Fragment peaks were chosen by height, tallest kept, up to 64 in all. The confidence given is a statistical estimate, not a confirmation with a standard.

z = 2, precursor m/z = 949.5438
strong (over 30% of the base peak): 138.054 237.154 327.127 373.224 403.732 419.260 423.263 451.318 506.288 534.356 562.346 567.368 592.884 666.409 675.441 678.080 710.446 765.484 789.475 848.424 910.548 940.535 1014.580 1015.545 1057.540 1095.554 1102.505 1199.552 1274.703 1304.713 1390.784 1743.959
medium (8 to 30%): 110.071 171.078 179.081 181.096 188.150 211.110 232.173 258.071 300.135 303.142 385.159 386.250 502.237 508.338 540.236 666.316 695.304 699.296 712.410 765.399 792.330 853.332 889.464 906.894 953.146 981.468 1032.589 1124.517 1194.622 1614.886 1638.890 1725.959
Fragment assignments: 451.318 [y1], 508.338 [y2], 666.409 [y4], 765.484 [y5], 562.346 [b3], 675.441 [b4], 789.475 [b5], 1015.545 [b7-NH3], 534.356 [a3], 940.535 [p-H2O++]
Top hit: [+304.2071]-TGVLNENTVSAGK[+304.2071]
Conf.: secure, 99%
Runners-up: none
PTMs: a TMTpro tag on the N-terminus and a TMTpro tag on K13; Molecular formula: C69[13C]14H142N18[15N]4O27; Calculated monoisotopic mass: 1897.0766 Da; Precursor mass error: -1.9 ppm; Bond coverage: 7 of 12; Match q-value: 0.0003; Taxon: Homo sapiens; Measured neutral mass: 1897.073 Da

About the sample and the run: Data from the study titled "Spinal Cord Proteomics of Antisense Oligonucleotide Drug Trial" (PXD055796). Organism(s): Homo sapiens. Experimental condition: run type: fraction series; material: spinal cord tissue; extract: high-pH reversed-phase peptide fraction; fraction: 87. Protease: trypsin. MS instrument: Orbitrap Astral | fragmentation: HCD.